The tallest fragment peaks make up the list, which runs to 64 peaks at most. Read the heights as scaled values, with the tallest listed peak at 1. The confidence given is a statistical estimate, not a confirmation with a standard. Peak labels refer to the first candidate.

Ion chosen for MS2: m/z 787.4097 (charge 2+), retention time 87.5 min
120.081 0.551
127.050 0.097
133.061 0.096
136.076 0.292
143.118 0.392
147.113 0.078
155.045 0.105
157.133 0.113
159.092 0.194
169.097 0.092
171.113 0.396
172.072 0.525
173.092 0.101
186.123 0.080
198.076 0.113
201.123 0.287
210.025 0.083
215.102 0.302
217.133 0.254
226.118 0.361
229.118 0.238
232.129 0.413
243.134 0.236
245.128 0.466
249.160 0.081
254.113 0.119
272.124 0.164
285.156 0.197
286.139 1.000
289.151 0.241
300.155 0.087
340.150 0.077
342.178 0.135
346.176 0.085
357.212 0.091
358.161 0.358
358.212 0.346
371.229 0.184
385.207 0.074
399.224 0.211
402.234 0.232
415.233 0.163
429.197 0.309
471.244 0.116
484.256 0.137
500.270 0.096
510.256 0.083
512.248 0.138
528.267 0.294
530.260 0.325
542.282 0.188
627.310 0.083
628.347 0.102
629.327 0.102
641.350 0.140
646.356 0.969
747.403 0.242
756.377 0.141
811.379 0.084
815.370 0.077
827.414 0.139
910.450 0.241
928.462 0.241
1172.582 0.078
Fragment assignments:
120.081	imm(F)
143.118	a2
171.113	b2
172.072	int. GN
173.092	int. AT
201.123	int. DL-CO
215.102	y2-NH3
217.133	int. PF-CO
229.118	int. DL
232.129	y2
243.134	int. LE
245.128	int. PF
272.124	y3-NH3
285.156	int. LGN
286.139	b3
289.151	y3
300.155	int. LDA
340.150	int. DLE-H2O
346.176	int. TPF
358.161	int. DLE
358.212	int. PFL
371.229	a4
385.207	y4-NH3
399.224	b4
402.234	y4
415.233	int. PFLG
429.197	int. ELDA
471.244	int. DLEL
500.270	a5
510.256	b5-H2O
528.267	b5
629.327	y6-NH3
641.350	b6
646.356	y6
747.403	y7
756.377	b7
827.414	b8
910.450	b9-H2O
928.462	b9
1172.582	b11
First choice: AVDLELDATPFLGNV
Chance of being right: 0.99
Modified residues: none
Elemental formula: C71H112N16O24
Calculated monoisotopic mass: 1572.8035 Da
Bond coverage: 11 of 14
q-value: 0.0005
Organism: Porites lobata
Precursor neutral mass: 1572.805 Da
Peptide ends: one end was not made by the enzyme

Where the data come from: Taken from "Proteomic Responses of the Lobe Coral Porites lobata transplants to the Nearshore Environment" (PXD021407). The sample was sourced from Porites lobata. Recorded for this sample: material: coral fragment; extract: host S9 post-mitochondrial protein fraction, tryptic digest. The sample was digested using trypsin. Fragmentation was carried out by HCD, with Q Exactive as the instrument.